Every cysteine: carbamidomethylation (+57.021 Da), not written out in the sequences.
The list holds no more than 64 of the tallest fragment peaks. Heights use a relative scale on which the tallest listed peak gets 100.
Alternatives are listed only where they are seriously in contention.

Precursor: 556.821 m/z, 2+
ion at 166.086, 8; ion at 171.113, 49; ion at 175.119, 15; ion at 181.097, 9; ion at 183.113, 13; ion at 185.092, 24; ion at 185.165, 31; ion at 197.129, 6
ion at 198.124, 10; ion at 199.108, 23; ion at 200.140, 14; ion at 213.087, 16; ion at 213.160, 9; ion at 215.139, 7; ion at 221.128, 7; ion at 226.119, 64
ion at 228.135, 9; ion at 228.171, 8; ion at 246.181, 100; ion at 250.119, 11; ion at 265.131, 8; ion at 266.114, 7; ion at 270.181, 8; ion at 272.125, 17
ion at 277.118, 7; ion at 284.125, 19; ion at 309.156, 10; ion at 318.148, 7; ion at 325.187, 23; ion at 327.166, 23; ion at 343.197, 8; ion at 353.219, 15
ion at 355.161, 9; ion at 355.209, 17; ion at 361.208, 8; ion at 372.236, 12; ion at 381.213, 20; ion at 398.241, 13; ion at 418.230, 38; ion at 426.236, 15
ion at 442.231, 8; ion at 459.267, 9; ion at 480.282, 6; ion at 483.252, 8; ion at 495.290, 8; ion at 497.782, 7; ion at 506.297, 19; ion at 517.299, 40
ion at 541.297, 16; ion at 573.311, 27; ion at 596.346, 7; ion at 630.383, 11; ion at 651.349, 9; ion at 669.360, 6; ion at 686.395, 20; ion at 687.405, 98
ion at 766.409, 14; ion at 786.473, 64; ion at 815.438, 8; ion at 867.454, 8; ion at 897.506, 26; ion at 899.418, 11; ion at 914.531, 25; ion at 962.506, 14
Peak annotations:
mz,ion
246.181,y2
361.208,y3
418.230,y4
517.299,y5
630.383,y6
687.405,y7
786.473,y8
914.531,y9
506.297,y10++
199.108,b2
327.166,b3
426.236,b4
483.252,b5
596.346,b6
867.454,b9
228.171,y2-H2O
343.197,y3-H2O
897.506,y9-NH3
497.782,y10-NH3++
181.097,b2-H2O
309.156,b3-H2O
171.113,a2
398.241,a4
185.165,internal-IV-CO
198.124,internal-PQ-CO
200.140,internal-QV-CO
213.160,internal-IV
226.119,internal-PQ
228.135,internal-QV
270.181,internal-VGI
272.125,internal-VGD
325.187,internal-PQV
495.290,internal-PQVGI
Possible sequences:
1) TPQVGIVGDVK	very high, 99%
Calculated mass: 1111.6237 Da
Explained intensity: 68%
Order not shown by the fragments: V10-K11

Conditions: Protein cleavage by trypsin. Instrument for these spectra: Q Exactive.